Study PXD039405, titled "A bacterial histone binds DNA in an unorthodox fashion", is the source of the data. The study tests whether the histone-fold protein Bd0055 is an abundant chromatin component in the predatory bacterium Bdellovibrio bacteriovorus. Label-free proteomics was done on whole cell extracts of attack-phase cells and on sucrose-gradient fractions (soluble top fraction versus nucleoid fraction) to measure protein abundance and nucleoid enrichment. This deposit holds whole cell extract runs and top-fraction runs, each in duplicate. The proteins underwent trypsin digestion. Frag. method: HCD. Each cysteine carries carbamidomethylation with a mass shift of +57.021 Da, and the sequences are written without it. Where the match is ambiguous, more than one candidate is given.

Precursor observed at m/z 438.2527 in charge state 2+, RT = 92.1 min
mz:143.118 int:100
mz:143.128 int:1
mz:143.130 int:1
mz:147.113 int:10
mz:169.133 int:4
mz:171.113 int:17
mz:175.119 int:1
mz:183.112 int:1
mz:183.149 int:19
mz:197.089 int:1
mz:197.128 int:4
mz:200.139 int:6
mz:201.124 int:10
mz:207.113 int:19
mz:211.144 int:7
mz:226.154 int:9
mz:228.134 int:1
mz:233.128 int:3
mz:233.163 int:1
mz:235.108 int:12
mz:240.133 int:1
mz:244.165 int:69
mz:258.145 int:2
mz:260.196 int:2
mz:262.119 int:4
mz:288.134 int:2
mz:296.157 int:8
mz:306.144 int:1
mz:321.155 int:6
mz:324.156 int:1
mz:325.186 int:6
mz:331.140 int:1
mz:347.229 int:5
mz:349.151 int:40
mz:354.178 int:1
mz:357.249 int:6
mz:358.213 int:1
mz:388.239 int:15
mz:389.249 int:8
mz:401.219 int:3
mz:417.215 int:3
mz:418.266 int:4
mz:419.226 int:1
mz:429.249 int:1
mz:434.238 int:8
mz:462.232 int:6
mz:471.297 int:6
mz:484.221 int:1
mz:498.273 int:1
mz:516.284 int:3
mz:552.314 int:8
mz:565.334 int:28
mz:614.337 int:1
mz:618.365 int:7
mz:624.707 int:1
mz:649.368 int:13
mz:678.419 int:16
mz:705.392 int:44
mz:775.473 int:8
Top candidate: GISFNLPK (prob. 0.50) or GISFNIPK (prob. 0.50)
Leucine and isoleucine cannot be told apart here.
Neutral mass: 874.491 Da
Matched peaks, taking the likeliest candidate: 143.118 [a2]; 147.113 [y1]; 171.113 [b2]; 183.112 [int IS-18]; 183.149 [int LP-28]; 200.139 [int NL-28]; 201.124 [int IS]; 207.113 [int SF-28]; 211.144 [int LP]; 226.154 [y2-18]; 228.134 [int NL]; 235.108 [int SF]; 240.133 [b3-18]; 244.165 [y2]; 258.145 [b3]; 262.119 [int FN]; 325.186 [int NLP]; 331.140 [int SFN-18]; 349.151 [int SFN]; 357.249 [y3]; 429.249 [p-18^2+]; 462.232 [int ISFN]; 471.297 [y4]; 618.365 [y5]; 705.392 [y6]
Another precursor seems to contribute: VPIFASIK [z=2] - 197.128 [b2]; 260.196 [y2]; 347.229 [y3]; 418.266 [y4]; 565.334 [y5]; 678.419 [y6]; 775.473 [y7]